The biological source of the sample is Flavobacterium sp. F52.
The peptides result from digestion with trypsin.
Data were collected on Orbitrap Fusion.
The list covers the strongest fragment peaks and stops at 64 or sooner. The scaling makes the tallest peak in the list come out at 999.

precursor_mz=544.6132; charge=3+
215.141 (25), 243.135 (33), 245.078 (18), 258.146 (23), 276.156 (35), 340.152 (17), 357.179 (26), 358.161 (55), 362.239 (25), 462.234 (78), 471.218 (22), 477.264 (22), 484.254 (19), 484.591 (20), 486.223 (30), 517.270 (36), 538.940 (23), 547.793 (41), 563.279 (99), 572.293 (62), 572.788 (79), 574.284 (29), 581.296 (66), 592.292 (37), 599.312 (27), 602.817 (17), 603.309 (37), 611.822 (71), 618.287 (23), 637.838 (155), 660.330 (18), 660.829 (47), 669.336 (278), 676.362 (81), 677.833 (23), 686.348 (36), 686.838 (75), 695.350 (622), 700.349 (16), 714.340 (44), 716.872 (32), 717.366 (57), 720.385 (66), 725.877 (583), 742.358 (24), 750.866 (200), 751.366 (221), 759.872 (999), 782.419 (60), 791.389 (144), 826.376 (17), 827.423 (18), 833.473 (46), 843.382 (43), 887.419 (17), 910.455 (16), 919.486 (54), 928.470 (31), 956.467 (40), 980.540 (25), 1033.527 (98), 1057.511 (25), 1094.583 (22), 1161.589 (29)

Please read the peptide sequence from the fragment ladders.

The precursor appears at m/z 544.6132 with charge 3+; its neutral mass is 1630.818 Da.

y ions read from the C-terminal end; the starting point is water plus a proton (19.018):
y2 276.156: +257.138 = a gap consistent with E + K, or R + T
y3 462.234: +186.078 = W
y4 563.279: +101.045 = T
y5 676.362: +113.083 = L/I
y6 791.389: +115.027 = D
y7 919.486: +128.097 = K
y8 1033.527: +114.041 = N
y9 1161.589: +128.062 = Q
Step from the final y ion to the whole peptide (MH+): 470.24 = a gap of unknown composition

b ladder from the N-terminus, baseline proton = 1.007:
b2 243.135: +242.128 = a gap consistent with E + L/I, or K + N
b3 358.161: +115.026 = D
b(n) 956.467: +598.306 = a gap of unknown composition

From b 358.161, y 1161.589 and the neutral mass: 113.08 = L/I

These steps get as far as (242.128 Da)DLQNKDLTW(257.138 Da), leaving the gaps open. Each L may be isoleucine.

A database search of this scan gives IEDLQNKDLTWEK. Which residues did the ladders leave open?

IE accounts for the 242.128 gap (calc. 242.127).
EK accounts for the 257.138 gap (calc. 257.138).
Whole peptide: calculated 1630.820 Da, measured 1630.818.

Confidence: very strong
Fragment annotation: 215.141 a2+ | 243.135 b2+ | 245.078 int. ED | 258.146 y2-H2O+ | 276.156 y2+ | 340.152 b3-H2O+ | 358.161 b3+ | 462.234 y3+ | 471.218 int. DLQN | 517.270 y8++ | 538.940 p-NH3+++ | 563.279 y4+ | 572.293 y9-H2O++ | 572.788 y9-NH3++ | 581.296 y9++ | 637.838 y10++ | 676.362 y5+ | 686.348 y11-H2O++ | 686.838 y11-NH3++ | 695.350 y11++ | 750.866 y12-H2O++ | 751.366 y12-NH3++ | 759.872 y12++ | 791.389 y6+ | 919.486 y7+ | 928.470 a8+ | 956.467 b8+ | 1033.527 y8+ | 1161.589 y9+